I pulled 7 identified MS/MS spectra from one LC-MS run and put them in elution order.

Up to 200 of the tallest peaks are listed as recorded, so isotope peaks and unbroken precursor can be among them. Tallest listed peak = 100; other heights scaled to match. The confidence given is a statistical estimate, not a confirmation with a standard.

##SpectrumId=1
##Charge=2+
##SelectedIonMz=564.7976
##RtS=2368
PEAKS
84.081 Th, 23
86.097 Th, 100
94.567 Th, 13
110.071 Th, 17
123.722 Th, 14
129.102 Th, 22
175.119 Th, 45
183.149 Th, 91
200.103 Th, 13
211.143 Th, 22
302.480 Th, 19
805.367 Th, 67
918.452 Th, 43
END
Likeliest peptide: IPLDEVESAR
Reliability: highly likely
Explained peaks:
- y1, 175.119
- y7, 805.367
- y8, 918.452
- b2, 211.143
- a2, 183.149
- immonium L/I, 86.097

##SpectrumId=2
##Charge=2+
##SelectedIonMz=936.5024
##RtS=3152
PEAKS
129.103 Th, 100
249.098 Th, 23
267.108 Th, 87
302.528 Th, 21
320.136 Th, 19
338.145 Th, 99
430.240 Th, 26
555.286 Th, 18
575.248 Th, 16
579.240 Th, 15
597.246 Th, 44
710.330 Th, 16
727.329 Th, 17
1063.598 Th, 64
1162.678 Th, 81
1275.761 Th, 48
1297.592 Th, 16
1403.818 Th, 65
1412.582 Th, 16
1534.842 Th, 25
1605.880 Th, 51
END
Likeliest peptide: EHAMGAIVNGIVLHGPTR
Reliability: highly likely
Explained peaks:
- y4, 430.240
- y10, 1063.598
- y11, 1162.678
- y12, 1275.761
- y14, 1403.818
- y15, 1534.842
- y16, 1605.880
- b2, 267.108
- b3, 338.145
- b6, 597.246
- b7, 710.330
- b2-18, 249.098
- b3-18, 320.136
- b6-18, 579.240

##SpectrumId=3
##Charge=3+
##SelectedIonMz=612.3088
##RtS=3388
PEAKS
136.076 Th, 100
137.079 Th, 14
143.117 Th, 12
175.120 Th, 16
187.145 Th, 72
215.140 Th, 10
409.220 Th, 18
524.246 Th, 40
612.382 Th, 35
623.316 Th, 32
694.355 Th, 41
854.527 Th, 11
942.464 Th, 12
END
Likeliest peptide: TLLGHGFTDAQAVDAYR
Reliability: highly likely
Explained peaks:
- y1, 175.120
- y3, 409.220
- y4, 524.246
- y5, 623.316
- y6, 694.355
- b2, 215.140
- b9, 942.464
- a2, 187.145
- immonium Y, 136.076
- immonium Y M+1, 137.079

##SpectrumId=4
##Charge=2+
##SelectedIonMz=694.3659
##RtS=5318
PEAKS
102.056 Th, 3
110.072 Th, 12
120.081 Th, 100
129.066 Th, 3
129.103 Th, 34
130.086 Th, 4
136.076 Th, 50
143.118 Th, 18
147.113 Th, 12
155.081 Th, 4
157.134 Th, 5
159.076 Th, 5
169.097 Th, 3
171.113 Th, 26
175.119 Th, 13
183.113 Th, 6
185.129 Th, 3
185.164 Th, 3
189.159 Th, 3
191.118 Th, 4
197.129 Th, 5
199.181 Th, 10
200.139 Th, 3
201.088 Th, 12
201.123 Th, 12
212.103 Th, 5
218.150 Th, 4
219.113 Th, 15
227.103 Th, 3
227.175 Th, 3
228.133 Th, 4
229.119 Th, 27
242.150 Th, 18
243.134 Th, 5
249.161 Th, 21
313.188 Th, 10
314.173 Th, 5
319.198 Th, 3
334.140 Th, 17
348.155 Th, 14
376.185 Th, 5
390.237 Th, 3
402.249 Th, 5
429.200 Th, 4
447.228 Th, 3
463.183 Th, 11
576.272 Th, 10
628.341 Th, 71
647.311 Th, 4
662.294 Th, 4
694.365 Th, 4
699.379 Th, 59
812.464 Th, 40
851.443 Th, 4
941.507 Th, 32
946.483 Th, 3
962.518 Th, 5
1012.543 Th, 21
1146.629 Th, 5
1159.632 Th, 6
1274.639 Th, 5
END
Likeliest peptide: IDFAELAPELNR
Reliability: almost certain
Explained peaks:
- y1, 175.119
- y3, 402.249
- y5, 628.341
- y6, 699.379
- y7, 812.464
- y8, 941.507
- y9, 1012.543
- y11, 1274.639
- b2, 229.119
- b3, 376.185
- b4, 447.228
- b5, 576.272
- a2, 201.123
- precursor(2+), 694.365
- int LA-28, 157.134
- int AP, 169.097
- int LA, 185.129
- int FA-28, 191.118
- int LN-28, 200.139
- int AE, 201.088
- int FA, 219.113
- int PE, 227.103
- int LN, 228.133
- int EL, 243.134
- int AEL, 314.173
- int DFA, 334.140
- int FAE, 348.155
- int DFAE, 463.183
- immonium E, 102.056
- immonium F, 120.081

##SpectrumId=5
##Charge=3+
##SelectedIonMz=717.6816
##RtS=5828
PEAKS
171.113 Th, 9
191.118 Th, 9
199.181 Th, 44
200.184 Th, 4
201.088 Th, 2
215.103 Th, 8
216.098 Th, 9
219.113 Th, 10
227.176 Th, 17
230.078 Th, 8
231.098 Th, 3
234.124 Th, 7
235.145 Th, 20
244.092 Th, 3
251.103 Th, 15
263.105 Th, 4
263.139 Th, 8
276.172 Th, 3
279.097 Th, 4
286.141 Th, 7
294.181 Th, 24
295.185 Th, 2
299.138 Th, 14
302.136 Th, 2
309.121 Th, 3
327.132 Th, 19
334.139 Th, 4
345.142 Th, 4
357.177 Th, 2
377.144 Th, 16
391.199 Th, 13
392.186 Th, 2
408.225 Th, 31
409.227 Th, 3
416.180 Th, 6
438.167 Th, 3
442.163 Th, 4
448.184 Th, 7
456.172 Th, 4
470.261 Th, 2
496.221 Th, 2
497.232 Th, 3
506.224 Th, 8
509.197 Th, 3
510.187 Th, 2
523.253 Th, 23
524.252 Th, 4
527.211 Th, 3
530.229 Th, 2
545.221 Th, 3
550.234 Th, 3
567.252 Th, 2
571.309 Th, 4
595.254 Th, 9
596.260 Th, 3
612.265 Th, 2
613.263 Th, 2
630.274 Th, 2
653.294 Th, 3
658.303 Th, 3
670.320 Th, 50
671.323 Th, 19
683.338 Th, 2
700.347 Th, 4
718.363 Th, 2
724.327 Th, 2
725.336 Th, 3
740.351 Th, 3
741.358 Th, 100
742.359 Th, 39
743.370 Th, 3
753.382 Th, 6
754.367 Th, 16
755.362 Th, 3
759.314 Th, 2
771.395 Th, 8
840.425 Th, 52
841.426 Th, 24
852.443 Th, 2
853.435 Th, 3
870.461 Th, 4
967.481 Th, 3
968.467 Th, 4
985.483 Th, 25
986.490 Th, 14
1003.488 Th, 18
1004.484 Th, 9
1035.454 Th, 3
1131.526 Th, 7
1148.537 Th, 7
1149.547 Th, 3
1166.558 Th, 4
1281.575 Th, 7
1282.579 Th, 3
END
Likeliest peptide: LIENTEAVDYYVAFDNFK
Reliability: almost certain
Explained peaks:
- y2, 294.181
- y3, 408.225
- y4, 523.253
- y5, 670.320
- y6, 741.358
- y7, 840.425
- y8, 1003.488
- y9, 1166.558
- y10, 1281.575
- b2, 227.176
- b4, 470.261
- b5, 571.309
- b6, 700.347
- b7, 771.395
- b8, 870.461
- b9, 985.483
- y2-18, 276.172
- y3-17, 391.199
- y4-17, 506.224
- y5-17, 653.294
- y6-17, 724.327
- b7-18, 753.382
- b7-17, 754.367
- b8-18, 852.443
- b8-17, 853.435
- b9-18, 967.481
- b9-17, 968.467
- b10-17, 1131.526
- a2, 199.181
- int AV, 171.113
- int AF-28, 191.118
- int EA, 201.088
- int VD, 215.103
- int NT, 216.098
- int AF, 219.113
- int DN, 230.078
- int TE, 231.098
- int YV-28, 235.145
- int EN, 244.092
- int DY-28, 251.103
- int FD, 263.105
- int YV, 263.139
- int DY, 279.097
- int AVD, 286.141
- int YY-28, 299.138
- int TEA, 302.136
- int YY, 327.132
- int AFD, 334.139
- int ENT, 345.142
- int IEN, 357.177
- int FDN, 377.144
- int NTEA, 416.180
- int DYY, 442.163
- int AFDN, 448.184
- a2 M+1, 200.184
- y2 M+1, 295.185
- y3 M+1, 409.227
- y4 M+1, 524.252
- y5 M+1, 671.323
- y6 M+1, 742.359
- y7 M+1, 841.426
- b9 M+1, 986.490
- y8 M+1, 1004.484
- y10 M+1, 1282.579

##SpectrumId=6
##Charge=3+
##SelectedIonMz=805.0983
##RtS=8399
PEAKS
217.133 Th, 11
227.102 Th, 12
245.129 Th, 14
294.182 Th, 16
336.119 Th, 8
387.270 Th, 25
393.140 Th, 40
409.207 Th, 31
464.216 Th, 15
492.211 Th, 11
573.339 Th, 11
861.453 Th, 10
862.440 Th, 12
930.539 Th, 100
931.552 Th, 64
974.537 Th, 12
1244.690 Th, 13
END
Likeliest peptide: DGYGVPPVDLGVGGSIPFIADLVR
Reliability: highly likely
Explained peaks:
- y3, 387.270
- y5, 573.339
- y8, 930.539
- y12, 1244.690
- b3, 336.119
- b4, 393.140
- b5, 492.211
- a5, 464.216
- int PF-28, 217.133
- int PF, 245.129
- int VPP, 294.182
- int PPVD, 409.207

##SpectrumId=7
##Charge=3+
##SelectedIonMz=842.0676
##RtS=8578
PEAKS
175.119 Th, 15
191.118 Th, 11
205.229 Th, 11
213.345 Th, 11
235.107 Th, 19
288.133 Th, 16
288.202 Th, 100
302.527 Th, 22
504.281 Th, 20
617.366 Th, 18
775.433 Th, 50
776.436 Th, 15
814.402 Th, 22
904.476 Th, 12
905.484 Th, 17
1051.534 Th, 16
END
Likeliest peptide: FASVYQAFDSLEDFESAITDLR
Reliability: highly likely
Explained peaks:
- y1, 175.119
- y2, 288.202
- y4, 504.281
- y5, 617.366
- y7, 775.433
- y8, 904.476
- y9, 1051.534
- b3-18, 288.133
- a2, 191.118
- y7 M+1, 776.436

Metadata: The sample comes from Microbacterium sp. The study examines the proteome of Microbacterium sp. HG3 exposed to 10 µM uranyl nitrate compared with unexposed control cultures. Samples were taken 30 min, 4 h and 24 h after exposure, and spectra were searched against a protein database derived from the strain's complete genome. Sample details: strain: HG3. Enzyme: trypsin. For these measurements the instrument was Q Exactive HF.